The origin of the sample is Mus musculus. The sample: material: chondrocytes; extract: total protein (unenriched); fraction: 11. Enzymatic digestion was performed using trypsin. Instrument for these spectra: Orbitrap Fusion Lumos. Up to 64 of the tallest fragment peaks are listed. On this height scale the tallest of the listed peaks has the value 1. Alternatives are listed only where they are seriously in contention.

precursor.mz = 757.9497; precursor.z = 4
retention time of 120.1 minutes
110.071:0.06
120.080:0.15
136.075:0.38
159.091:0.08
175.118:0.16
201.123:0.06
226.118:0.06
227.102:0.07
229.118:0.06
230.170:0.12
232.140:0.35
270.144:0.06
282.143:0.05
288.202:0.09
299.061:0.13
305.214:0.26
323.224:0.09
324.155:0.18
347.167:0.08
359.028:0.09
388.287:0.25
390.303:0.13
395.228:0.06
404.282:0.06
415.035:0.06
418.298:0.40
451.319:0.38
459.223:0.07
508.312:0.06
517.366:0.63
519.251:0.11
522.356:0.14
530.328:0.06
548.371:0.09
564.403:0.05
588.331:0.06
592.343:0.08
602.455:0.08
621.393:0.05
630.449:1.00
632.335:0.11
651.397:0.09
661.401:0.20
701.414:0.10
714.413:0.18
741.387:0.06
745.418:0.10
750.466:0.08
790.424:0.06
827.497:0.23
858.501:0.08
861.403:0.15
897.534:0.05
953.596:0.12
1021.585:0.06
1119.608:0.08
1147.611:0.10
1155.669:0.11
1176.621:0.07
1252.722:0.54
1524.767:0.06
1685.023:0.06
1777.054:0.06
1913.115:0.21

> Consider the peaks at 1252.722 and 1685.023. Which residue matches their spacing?
The residue mass of lysine (K) with a TMTpro tag is 432.302, which matches the gap of 432.301.

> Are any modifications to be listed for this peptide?
Yes, the peptide bears a TMTpro tag on the N-terminus, a TMTpro tag on K10 and deamidation on N20.

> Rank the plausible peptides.
[TMTpro]-IVLPPEYPMK[TMTpro]PPSIILLTAN[Deamidated]GR
Confidence: 98%

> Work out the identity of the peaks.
{"136.075": "immonium Y", "175.118": "y1", "201.123": "SI internal", "227.102": "PE internal", "232.140": "y2", "282.143": "PPS internal", "305.214": "tag ion", "324.155": "PPE internal", "347.167": "y3", "390.303": "a1", "395.228": "PPSI internal", "418.298": "b1", "508.312": "PPSII internal", "517.366": "b2", "519.251": "y5", "602.455": "a3", "621.393": "PPSIIL internal", "630.449": "b3", "632.335": "y6", "661.401": "PMK[TMTpro] internal", "745.418": "y7", "858.501": "y8", "953.596": "b6", "1155.669": "y11", "1252.722": "y12", "1685.023": "y13", "1777.054": "b10", "1913.115": "y15"}